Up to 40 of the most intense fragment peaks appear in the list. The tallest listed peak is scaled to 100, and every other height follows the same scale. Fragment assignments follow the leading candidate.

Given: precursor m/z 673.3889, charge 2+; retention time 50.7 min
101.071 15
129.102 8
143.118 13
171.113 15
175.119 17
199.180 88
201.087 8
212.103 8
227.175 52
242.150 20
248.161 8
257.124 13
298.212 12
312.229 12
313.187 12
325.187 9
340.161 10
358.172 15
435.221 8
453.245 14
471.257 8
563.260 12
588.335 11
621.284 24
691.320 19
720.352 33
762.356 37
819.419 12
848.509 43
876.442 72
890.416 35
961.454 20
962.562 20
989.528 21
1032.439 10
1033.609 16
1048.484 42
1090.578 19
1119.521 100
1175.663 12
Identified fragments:
- y7, 848.509
- y8, 962.562
- b3, 242.150
- y1, 175.119
- b2, 171.113
- a2, 143.118
- b4, 313.187
- y11, 1175.663
- y11++, 588.335
Peptide: AVAAANPNHVILR
How sure: very high
Modifications: none | Formula: C59H100N20O16 | Backbone bonds with an ion: 6 of 12 | Residues the ladder does not order: A1-V2, P7-L12
Probably mixed in: AGQTLGVVGESGSGK (2+, m/z 673.85): b3 257.124, b4 358.172, y5 435.221, b5 471.257, y7 621.284, y8 720.352, y9 819.419, y10 876.442, y11 989.528, y12 1090.578

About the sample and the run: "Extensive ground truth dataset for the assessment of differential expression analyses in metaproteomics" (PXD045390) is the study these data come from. The protease used was trypsin. Instrument and fragmentation method: Orbitrap Exploris 480, HCD.